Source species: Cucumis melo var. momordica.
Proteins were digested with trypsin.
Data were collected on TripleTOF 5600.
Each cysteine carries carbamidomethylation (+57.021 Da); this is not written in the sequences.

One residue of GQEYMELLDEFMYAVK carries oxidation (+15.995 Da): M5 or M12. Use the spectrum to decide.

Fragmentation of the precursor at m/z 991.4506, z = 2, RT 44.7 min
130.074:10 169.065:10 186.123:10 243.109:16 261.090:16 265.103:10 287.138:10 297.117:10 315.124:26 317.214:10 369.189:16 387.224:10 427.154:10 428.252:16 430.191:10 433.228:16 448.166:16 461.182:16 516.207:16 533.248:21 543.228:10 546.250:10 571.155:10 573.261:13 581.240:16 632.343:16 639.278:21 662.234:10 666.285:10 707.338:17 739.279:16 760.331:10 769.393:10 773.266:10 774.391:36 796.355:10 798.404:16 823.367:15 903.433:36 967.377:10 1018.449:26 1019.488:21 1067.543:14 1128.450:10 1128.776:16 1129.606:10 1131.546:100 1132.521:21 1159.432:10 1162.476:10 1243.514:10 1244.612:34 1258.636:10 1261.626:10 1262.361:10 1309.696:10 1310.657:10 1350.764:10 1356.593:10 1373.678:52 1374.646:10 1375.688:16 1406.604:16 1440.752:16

The site of modification is M12; the peptide is GQEYMELLDEFM[+15.9949]YAVK. When tested against y6 at 774.391, y9 at 1131.546 and y11 at 1373.678, the placement at M12 holds and the placement at M5 does not.

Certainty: 0.99
Matched peaks: 317.214: y3; 774.391: y6; 903.433: y7; 1018.449: y8; 1131.546: y9; 1244.612: y10; 1373.678: y11; 315.124: b3; 1067.543: y9-64; 297.117: b3-18; 287.138: a3